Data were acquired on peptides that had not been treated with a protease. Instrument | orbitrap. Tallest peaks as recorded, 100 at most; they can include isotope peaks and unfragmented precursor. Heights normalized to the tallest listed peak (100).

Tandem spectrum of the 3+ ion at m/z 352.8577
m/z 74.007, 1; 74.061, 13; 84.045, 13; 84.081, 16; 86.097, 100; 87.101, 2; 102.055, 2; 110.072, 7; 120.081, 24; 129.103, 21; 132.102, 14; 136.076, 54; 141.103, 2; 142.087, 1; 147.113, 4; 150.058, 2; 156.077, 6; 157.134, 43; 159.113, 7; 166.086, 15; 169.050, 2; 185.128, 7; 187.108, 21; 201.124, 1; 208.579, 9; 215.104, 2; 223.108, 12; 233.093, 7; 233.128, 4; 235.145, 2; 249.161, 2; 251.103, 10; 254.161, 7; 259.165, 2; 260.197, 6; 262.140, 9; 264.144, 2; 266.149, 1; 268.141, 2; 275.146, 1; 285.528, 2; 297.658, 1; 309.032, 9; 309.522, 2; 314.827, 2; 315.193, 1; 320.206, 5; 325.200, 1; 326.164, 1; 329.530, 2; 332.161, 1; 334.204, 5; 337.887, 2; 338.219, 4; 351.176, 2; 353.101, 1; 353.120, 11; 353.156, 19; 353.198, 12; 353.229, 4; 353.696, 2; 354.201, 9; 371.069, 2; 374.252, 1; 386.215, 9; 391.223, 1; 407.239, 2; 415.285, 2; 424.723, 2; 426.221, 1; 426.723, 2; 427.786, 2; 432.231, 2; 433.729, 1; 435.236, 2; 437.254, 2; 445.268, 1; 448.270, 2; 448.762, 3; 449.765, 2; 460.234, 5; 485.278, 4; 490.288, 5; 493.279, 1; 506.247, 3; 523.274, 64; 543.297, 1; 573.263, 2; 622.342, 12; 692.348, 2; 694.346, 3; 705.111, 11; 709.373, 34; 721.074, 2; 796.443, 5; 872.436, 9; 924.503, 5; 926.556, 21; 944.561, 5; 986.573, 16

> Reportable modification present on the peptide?
The answer is no.

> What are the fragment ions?
156.077 y1 +H; 426.221 y3 +RN; 523.274 y4 +P; 262.140 y4 2+; 622.342 y5 +V; 709.373 y6 +S; 872.436 y7 +Y; 185.128 b2 +AL; 506.247 y4-NH3; 692.348 y6-NH3; 157.134 a2; 159.113 internal SV-CO; 187.108 internal SV; 223.108 internal YS-CO; 233.093 internal YS-H2O; 251.103 internal YS; 254.161 internal PR; 353.229 internal VPR; 86.097 Imm-L/I; 110.072 Imm-H; 136.076 Imm-Y; 87.101 Imm-L/I M+1

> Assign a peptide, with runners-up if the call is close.
ALYSVPRNH (firm)